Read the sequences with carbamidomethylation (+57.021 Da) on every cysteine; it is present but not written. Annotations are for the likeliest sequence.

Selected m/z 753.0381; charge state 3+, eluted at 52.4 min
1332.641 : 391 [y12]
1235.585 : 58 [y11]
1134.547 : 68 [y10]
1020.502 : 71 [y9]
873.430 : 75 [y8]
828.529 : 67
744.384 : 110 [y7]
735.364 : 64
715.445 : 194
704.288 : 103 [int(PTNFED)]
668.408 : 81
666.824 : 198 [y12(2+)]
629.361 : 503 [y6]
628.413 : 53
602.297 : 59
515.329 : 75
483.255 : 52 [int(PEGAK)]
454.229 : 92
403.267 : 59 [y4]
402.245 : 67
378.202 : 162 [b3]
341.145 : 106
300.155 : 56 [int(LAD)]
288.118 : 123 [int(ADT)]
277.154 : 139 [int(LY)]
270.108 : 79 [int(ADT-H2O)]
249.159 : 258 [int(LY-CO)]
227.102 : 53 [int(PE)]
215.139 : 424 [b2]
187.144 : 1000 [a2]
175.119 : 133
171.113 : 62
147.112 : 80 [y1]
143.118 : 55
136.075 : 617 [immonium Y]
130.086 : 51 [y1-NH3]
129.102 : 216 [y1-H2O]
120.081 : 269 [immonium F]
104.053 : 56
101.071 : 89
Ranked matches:
1. TLYLADTFPTNFEDPEGAKK: 99%
Chemical formula: C103H153N23O34
Bond coverage: 11 of 19
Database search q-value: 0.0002
Neutral mass: 2256.092 Da

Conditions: Protease used: trypsin. Mass spectrometer: Q Exactive HF-X.